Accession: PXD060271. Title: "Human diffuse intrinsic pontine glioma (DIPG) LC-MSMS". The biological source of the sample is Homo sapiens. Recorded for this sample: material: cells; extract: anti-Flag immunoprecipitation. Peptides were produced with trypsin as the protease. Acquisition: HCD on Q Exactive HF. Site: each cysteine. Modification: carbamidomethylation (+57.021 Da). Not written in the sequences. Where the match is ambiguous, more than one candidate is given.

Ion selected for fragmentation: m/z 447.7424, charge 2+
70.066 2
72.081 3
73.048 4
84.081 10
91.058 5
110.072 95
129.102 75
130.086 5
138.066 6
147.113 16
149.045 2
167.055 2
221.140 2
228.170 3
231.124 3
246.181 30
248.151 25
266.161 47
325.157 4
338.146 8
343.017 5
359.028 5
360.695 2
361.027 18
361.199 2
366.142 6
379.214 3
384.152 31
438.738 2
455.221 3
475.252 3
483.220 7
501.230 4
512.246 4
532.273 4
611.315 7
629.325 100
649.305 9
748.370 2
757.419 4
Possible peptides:
- HKPGGGDVK [99%]
Mods: none
Molecular formula: C38H63N13O12
Calculated mass: 893.4719 Da
Precursor mass error: -1.9 ppm
Explained intensity: 86%
Protein's organism: Homo sapiens
Measured neutral mass: 893.470 Da
Residues the ladder does not order: G5-D7
Assignments: 70.066: Imm-P, 72.081: Imm-V, 84.081: Imm-K-NH3, 110.072: Imm-H, 129.102: y1-H2O, 130.086: y1-NH3, 147.113: y1, 228.170: y2-H2O, 246.181: y2, 248.151: b2-H2O, 266.161: b2, 325.157: b7++, 379.214: y8++, 384.152: internal-PGGGD, 438.738: precursor-H2O++, 475.252: y5, 483.220: internal-PGGGDV, 532.273: y6, 611.315: y7-H2O, 629.325: y7, 649.305: b7, 748.370: b8, 757.419: y8